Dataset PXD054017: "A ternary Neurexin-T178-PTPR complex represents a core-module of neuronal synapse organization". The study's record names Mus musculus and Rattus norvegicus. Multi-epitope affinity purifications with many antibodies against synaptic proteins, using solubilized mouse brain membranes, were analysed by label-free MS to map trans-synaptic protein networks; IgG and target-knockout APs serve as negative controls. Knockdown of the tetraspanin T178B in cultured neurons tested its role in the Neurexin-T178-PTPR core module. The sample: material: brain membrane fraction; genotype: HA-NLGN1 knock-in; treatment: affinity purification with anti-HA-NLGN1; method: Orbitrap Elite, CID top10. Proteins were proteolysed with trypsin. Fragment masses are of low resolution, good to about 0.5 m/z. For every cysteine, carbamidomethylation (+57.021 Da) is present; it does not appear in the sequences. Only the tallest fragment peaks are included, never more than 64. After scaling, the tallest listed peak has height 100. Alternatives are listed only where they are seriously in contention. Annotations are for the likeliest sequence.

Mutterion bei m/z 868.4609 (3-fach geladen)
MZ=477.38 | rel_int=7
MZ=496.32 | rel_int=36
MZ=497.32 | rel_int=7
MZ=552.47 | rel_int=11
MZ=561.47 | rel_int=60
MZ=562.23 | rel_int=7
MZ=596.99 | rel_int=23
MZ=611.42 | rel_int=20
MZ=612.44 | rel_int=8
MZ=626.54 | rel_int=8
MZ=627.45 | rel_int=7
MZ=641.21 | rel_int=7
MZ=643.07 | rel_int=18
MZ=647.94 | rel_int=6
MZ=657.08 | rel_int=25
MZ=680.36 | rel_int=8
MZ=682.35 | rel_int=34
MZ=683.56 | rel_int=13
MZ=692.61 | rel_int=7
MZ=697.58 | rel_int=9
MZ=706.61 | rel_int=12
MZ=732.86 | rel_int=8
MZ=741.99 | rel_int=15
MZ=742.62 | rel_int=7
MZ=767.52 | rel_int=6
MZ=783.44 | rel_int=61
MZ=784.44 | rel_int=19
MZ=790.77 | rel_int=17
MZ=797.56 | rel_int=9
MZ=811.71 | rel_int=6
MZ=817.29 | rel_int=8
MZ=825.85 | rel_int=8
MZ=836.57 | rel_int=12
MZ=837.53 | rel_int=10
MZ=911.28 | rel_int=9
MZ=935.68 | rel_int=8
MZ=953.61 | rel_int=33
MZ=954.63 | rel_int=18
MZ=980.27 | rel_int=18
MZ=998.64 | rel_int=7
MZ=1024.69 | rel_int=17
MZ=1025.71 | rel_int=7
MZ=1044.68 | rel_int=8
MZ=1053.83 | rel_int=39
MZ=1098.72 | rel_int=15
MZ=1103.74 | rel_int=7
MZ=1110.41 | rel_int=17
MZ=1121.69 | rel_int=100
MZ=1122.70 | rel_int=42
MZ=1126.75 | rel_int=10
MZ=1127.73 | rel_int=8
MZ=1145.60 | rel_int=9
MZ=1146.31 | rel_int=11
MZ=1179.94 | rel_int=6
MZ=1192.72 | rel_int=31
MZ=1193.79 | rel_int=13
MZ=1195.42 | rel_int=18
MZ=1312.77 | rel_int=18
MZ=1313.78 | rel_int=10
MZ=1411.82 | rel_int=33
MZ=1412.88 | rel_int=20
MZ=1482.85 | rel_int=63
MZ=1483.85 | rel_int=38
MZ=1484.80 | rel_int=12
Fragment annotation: 496.32 y4, 611.42 y5, 682.35 y6, 783.44 y7, 953.61 y9, 477.38 y9 2+, 1024.69 y10, 1121.69 y11, 561.47 y11 2+, 1192.72 y12, 596.99 y12 2+, 980.27 y18 2+, 1053.83 y19 2+, 1110.41 y20 2+, 1145.60 y21 2+, 1195.42 y22 2+, 797.56 y22 3+, 998.64 b9, 1126.75 b10, 1312.77 b11, 657.08 b11 2+, 1411.82 b12, 706.61 b12 2+, 1482.85 b13, 741.99 b13 2+, 790.77 b14 2+, 911.28 b17 2+, 1179.94 b22 2+, 836.57 y8-H2O, 935.68 y9-H2O, 1103.74 y11-H2O, 1044.68 y19-H2O 2+, 697.58 b12-H2O 2+, 1098.72 a10, 497.32 y4 iso1, 612.44 y5 iso1, 784.44 y7 iso1, 954.63 y9 iso1, 1025.71 y10 iso1, 1122.70 y11 iso1, 1127.73 b10 iso1, 1193.79 y12 iso1, 1313.78 b11 iso1, 1412.88 b12 iso1, 1483.85 b13 iso1
Proposed peptide: TLVALFTDHQWVAPAVATADLHAR
Probability correct: 0.99
Theoretical neutral mass: 2602.3656 Da | Matched intensity: 85% | Backbone bonds with an ion: 17 of 23 | Order not fixed by the main ion series: T1-L2, T7-H9, V16-A17, L21-H22, A23-R24